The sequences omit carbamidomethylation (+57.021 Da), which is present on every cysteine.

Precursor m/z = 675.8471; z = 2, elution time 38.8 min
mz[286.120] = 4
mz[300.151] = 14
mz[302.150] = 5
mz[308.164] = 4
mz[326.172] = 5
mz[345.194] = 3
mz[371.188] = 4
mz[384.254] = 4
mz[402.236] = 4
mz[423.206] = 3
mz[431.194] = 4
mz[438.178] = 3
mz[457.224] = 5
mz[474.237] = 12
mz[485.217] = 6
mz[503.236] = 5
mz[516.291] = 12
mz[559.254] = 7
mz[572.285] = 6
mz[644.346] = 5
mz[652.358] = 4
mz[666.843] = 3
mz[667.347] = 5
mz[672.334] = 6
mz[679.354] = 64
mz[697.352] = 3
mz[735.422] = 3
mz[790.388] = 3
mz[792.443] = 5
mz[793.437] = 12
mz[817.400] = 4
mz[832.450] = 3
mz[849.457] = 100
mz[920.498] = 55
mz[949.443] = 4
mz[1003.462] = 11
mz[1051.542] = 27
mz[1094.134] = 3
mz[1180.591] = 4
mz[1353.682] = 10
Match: GLEMAGLYNINR
Assignment confidence: 0.99
Not ruled out: none in contention
Modifications: none; Monoisotopic mass: 1349.6762 Da; Precursor mass error: +2.6 ppm; Bond coverage: 8 of 11; Measured neutral mass: 1349.680 Da; Order taken from the database: G1-L2, I10-R12
What each peak is: 849.457 is y7; 679.354 is y5; 920.498 is y8; 1051.542 is y9; 300.151 is b3; 516.291 is y4; 559.254 is b6; 672.334 is b7; 792.443 is y6; 644.346 is a7; 1180.591 is y10; 817.400 is b8-H2O; 431.194 is b4; 949.443 is b9; 666.843 is precursor-H2O 2+

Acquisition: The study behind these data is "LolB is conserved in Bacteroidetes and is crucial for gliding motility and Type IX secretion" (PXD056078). The sample comes from Flavobacterium johnsoniae. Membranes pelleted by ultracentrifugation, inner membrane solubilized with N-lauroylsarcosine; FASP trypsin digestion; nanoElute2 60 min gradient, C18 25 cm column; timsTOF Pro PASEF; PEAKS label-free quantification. Proteins were digested with trypsin. These spectra were measured on timsTOF Pro.